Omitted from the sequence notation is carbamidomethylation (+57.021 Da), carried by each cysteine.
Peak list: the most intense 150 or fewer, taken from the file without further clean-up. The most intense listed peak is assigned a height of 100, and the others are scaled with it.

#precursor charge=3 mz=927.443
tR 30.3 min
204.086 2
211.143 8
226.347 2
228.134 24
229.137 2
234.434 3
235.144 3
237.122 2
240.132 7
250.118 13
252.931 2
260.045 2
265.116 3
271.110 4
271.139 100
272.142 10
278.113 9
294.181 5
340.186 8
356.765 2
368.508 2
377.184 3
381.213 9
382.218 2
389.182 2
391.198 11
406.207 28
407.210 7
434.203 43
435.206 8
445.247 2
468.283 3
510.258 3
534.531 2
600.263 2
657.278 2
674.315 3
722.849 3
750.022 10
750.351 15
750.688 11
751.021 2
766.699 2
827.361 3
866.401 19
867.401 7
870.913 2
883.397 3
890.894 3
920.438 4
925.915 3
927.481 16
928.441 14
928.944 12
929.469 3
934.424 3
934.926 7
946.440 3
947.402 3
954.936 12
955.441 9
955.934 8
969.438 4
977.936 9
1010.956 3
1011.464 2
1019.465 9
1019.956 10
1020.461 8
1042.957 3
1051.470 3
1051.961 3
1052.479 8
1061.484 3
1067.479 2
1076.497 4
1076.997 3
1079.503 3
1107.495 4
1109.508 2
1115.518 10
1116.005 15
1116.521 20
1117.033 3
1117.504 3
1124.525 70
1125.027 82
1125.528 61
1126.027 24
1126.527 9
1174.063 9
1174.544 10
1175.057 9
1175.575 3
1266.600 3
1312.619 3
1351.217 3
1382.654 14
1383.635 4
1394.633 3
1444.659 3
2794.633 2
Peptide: (+43.01)-LNYVPLEKQEEERQDGGQNESFK - confident, 99%
Chemical formula: C118H182N34O44
Calculated monoisotopic mass: 2779.3049 Da
Protein: Probable ATP-dependent RNA helicase DDX46 (DDX46, Q7L014)
Location: 908-930
Species: Homo sapiens
Order not fixed by the main ion series: P5-L6, Q9-E11, E12-D15, G16-N19, F22-K23
What each peak is:
294.181	y2
381.213	y3
510.258	y4
866.401	y8
1394.633	y12
890.894	y15^2
954.936	y16^2
1019.465	y17^2
1124.525	y19^2
1174.063	y20^2
1312.619	y22^2
271.139	b2
434.203	b3
1010.956	y17-NH3^2
1067.479	y18-NH3^2
1115.518	y19-H2O^2
1116.005	y19-NH3^2
406.207	a3
211.143	int. PL
250.118	int. NY-CO
278.113	int. NY
340.186	int. PLE
377.184	int. NYV
468.283	int. PLEK
272.142	b2 M+1
382.218	y3 M+1
407.210	a3 M+1
435.206	b3 M+1
867.401	y8 M+1
955.441	y16^2 M+1
1011.464	y17-NH3^2 M+1
1125.027	y19^2 M+1
1125.528	y19^2 M+2
1126.027	y19^2 M+3

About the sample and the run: Sample origin: Homo sapiens. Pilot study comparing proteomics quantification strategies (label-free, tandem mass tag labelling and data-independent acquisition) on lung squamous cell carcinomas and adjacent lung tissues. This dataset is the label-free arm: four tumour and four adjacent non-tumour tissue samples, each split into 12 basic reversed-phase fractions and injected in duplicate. Sample details: material: lung tissue; clinical group: lung squamous cell carcinoma tumor; method: label-free LC-MS/MS, Q Exactive, basic reversed-phase fractionation; fraction: bRPLC fraction 06. Enzyme used for proteolysis: trypsin. For these spectra the fragmentation method was HCD.